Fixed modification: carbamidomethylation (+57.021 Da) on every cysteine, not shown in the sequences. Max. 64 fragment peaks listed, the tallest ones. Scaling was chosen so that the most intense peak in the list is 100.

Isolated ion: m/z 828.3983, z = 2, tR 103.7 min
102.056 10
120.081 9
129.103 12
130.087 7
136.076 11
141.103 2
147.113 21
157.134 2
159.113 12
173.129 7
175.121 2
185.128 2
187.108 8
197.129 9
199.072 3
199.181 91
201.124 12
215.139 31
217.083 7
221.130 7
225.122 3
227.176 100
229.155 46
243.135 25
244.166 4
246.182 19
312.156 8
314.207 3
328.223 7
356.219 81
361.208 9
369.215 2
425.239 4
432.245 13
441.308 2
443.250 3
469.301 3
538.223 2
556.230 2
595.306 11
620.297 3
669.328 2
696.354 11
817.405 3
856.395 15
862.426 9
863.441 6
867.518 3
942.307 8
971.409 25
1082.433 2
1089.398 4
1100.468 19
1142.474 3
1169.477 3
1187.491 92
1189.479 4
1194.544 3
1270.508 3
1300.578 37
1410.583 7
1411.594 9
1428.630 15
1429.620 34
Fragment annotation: b2 = 227.176, y10 = 1187.491, a2 = 199.181, b3 = 356.219, y2-17 = 229.155, y11 = 1300.578, y12 = 1429.620, internal LE-28 = 215.139, y8 = 971.409, internal LE = 243.135, y1 = 147.113, y2 = 246.182, y9 = 1100.468, y7 = 856.395, y4 = 432.245, y1-18 = 129.103, internal IS = 201.124, immonium Y = 136.076, y6 = 696.354, y5 = 595.306, immonium E = 102.056, y3 = 361.208, y12-18 = 1411.594, internal IS-28 = 173.129, y1-17 = 130.087, internal SE = 217.083, a3 = 328.223, internal SE-18 = 199.072, b4 = 469.301, y10-18 = 1169.477, internal LE-18 = 225.122, internal LEIS = 443.250, a4 = 441.308, y9-18 = 1082.433
Top hit: ILEISEDCTYADVK, probability 0.99
Mods: only the fixed ones
Elemental formula: C71H114N16O27S
Monoisotopic mass: 1654.7760 Da
Error: +3.6 ppm
Cleavages seen: 12 of 13
Protein's organism: Homo sapiens

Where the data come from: Sample organism: Homo sapiens. Clinical breast cancer samples from patients without and with lymph node involvement were profiled by quantitative proteomics to compare primary tumors, lymph node metastases and healthy breast tissue. Each sample was spiked with a super-SILAC mix of breast cancer cell lines as an internal standard. A separate validation cohort and single-shot runs were also measured, along with runs of cell lines. Digestion: trypsin. Fragmentation by HCD.